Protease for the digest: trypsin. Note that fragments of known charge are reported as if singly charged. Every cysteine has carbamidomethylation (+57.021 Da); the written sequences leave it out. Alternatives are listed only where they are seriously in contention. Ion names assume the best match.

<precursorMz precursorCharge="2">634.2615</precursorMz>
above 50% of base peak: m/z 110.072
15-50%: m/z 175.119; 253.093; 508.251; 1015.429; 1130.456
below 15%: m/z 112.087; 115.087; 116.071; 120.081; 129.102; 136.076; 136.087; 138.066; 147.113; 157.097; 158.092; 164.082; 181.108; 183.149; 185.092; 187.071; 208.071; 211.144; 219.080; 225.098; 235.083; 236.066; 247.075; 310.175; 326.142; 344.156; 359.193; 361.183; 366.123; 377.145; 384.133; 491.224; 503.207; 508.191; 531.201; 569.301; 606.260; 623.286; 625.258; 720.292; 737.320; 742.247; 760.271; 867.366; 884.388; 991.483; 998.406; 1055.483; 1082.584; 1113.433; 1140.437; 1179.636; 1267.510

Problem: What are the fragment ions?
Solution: H immonium (110.072) | R-NH3 immonium (112.087) | F immonium (120.081) | y1-NH3 (158.092) | y1 (175.119) | internal GE (187.071) | internal DM-CO (219.080) | a2 (225.098) | b2-H2O (235.083) | internal DM (247.075) | b2 (253.093) | y3-NH3 (344.156) | y3 (361.183) | b3-H2O (366.123) | internal FND (377.145) | b3 (384.133) | y4-NH3 (491.224) | a4 (503.207) | y4 (508.251) | b4 (531.201) | precursor-H2O^2+ (625.258) | y6-NH3 (720.292) | y6 (737.320) | b6 (760.271) | y7-NH3 (867.366) | y7 (884.388) | y8-NH3 (998.406) | y8 (1015.429) | y9-NH3 (1113.433) | y9 (1130.456) | precursor (1267.510)

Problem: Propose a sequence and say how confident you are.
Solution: HDMFNDFGER
How sure: firm